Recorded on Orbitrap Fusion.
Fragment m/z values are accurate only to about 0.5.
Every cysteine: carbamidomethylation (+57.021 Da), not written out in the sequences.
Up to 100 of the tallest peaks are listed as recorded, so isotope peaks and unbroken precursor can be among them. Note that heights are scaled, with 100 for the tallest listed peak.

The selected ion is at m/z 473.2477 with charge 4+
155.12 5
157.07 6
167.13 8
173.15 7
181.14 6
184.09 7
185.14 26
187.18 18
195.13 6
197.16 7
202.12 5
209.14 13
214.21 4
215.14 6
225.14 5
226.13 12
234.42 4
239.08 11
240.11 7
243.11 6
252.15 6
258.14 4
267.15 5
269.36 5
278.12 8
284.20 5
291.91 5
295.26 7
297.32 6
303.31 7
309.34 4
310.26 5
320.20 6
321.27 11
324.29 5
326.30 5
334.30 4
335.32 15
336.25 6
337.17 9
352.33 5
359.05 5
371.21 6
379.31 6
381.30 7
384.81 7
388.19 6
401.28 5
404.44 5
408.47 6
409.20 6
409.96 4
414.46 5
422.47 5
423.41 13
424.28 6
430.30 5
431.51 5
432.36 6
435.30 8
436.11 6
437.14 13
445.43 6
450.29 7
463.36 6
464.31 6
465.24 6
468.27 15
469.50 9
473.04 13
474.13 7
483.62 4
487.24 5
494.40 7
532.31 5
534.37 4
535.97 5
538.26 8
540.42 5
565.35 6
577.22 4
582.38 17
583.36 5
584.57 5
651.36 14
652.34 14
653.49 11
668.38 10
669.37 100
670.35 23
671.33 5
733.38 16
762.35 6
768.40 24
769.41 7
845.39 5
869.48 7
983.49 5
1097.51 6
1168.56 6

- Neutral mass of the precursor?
  1888.962 Da, from (m/z − 1.00728) × 4.

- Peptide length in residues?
  It has 16 residues.

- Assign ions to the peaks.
  185.14: y(1) +R[+10.0083], 321.27: y(2) +K[+8.0142], 468.27: y(3) +F, 582.38: y(4) +N, 669.37: y(5) +S, 335.32: y(5)^2+, 768.40: y(6) +V, 869.48: y(7) +T, 983.49: y(8) +N, 1097.51: y(9) +N, 1168.56: y(10) +A, 243.11: b(2) +NQ, 371.21: b(3) +Q, 167.13: y(1)-H2O, 450.29: y(3)-H2O, 565.35: y(4)-NH3, 651.36: y(5)-H2O, 652.34: y(5)-NH3, 225.14: b(2)-H2O, 215.14: a(2), 583.36: y(4) isotope, 670.35: y(5) isotope, 769.41: y(6) isotope

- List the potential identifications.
  1) NQQITHANNTVSNFK[+8.0142]R[+10.0083] (0.99)

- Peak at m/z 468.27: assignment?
  It is y(3) at m/z 468.27: the last 3 residues (FKR), charge 1+.